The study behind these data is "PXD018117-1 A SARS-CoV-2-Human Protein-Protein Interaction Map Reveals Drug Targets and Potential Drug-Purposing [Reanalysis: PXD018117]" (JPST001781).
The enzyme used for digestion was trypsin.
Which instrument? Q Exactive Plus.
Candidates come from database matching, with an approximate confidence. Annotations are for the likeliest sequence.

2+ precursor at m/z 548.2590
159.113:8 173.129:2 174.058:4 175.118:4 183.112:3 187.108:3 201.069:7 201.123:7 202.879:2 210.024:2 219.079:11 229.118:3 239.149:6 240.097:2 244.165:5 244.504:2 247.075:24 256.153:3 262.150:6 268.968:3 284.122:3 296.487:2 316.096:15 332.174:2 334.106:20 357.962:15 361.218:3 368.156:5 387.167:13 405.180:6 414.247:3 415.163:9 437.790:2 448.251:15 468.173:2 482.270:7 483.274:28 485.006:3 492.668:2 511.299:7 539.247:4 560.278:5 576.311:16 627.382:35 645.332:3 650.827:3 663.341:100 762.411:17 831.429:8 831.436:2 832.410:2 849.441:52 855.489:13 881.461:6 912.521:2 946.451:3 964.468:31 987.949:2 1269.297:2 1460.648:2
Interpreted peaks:
y1 +R 175.118
y2 +S 262.150
y3 +V 361.218
y4 +S 448.251
y5 +Q 576.311
y6 +S 663.341
y6²⁺ 332.174
y7 +V 762.411
y8 +S 849.441
y9 +D 964.468
b2 +MD 247.075
b3 +S 334.106
y6-H2O 645.332
y8-H2O 831.429
y8-NH3 832.410
y9-H2O 946.451
b3-H2O 316.096
b4-H2O 415.163
a2 219.079
precursor-H2O²⁺ 539.247
int(SV-CO) 159.113
int(SV) 187.108
Best candidate: MDSVSQSVSR [very high]
Molecular formula: C42H74N14O18S
Theoretical neutral mass: 1094.5026 Da
Precursor mass error: +0.8 ppm
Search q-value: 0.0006
Observed mass: 1094.503 Da